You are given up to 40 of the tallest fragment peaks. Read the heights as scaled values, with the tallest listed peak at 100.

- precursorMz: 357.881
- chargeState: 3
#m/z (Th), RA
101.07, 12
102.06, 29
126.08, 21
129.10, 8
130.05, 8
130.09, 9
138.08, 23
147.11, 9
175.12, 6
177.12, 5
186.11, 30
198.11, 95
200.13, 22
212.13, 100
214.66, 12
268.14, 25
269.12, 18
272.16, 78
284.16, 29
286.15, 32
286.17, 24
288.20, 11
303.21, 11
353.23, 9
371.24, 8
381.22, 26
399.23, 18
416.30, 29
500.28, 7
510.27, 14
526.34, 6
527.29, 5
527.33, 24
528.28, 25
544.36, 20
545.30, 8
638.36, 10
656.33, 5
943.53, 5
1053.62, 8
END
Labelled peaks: 101.07 (Q immonium) | 102.06 (a1) | 129.10 (y1-H2O) | 130.09 (y1-NH3) | 147.11 (y1) | 268.14 (b2-H2O) | 269.12 (b2-NH3) | 286.15 (b2) | 303.21 (y2) | 371.24 (a3) | 381.22 (b3-H2O) | 399.23 (b3) | 416.30 (y3) | 500.28 (a4) | 510.27 (b4-H2O) | 526.34 (y4-H2O) | 527.29 (RIEQ internal) | 527.33 (y4-NH3) | 528.28 (b4) | 544.36 (y4) | 656.33 (b5)
Match: ERIEQLRK, 99%
Mods: none
Molecular formula: C45H82N16O14
Cleavages seen: 6 of 7
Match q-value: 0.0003
Protein's organism: Synechocystis sp.
Observed mass: 1070.621 Da
Stretches of unproven order: E1-R2

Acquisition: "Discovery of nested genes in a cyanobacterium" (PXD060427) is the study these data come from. The sample was taken from Synechocystis sp. PCC 6803. Sample conditions: strain: PCC 6803 wild type; material: cells; genotype: wild type carrying rhamnose-inducible FLAG-tagged protein plasmid; medium: CD medium, high-density cultivation; time: 24 h after rhamnose induction; extract: anti-FLAG co-immunoprecipitation eluate. Digest: trypsin. Run on Q Exactive HF. Charge deconvolution was applied to those fragments whose charge was readable.